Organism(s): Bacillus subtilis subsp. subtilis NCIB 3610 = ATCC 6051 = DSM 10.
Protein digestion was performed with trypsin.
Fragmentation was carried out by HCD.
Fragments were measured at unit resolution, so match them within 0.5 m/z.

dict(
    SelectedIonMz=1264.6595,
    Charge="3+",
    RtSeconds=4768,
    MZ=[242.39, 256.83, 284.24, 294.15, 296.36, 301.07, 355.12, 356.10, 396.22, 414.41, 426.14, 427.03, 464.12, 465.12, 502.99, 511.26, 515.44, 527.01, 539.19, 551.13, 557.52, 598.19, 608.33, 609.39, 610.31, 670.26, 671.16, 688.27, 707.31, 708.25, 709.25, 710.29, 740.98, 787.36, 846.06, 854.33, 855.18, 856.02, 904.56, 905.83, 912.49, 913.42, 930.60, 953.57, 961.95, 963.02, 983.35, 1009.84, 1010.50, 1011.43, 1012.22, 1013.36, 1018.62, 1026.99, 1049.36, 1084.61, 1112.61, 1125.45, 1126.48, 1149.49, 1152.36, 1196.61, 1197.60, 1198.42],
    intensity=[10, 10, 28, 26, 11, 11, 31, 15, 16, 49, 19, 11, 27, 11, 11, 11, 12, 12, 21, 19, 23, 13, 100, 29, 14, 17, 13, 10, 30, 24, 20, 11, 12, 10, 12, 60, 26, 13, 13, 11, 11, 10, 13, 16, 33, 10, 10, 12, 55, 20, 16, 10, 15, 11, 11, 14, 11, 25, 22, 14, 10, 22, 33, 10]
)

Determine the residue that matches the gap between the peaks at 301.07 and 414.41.
With a residue mass of 113.08, leucine or isoleucine (L/I) matches the gap of 113.34.

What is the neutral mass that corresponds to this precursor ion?
3790.957 Da, the result of (m/z minus 1.00728) times 3.

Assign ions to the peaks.
ion	m/z
y(2)	294.15
b(3)	301.07
b(7)++	355.12
b(4)-H2O	396.22
b(4)	414.41
y(4)	464.12
y(4) 13C	465.12
b(5)	511.26
y(5)	551.13
y(6)	608.33
y(6) 13C	609.39
y(7)	707.31
y(8)	854.33
y(8) 13C	855.18
b(21)++	961.95
y(10)	1010.50
y(10) 13C	1011.43
b(22)++	1018.62
b(11)	1112.61
y(11)	1125.45
y(11) 13C	1126.48
b(24)++	1149.49
y(12)	1196.61

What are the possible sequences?
- DGKLPVVNFAAGGVATPADAALMMQLGADGVFVGSGIFK | secure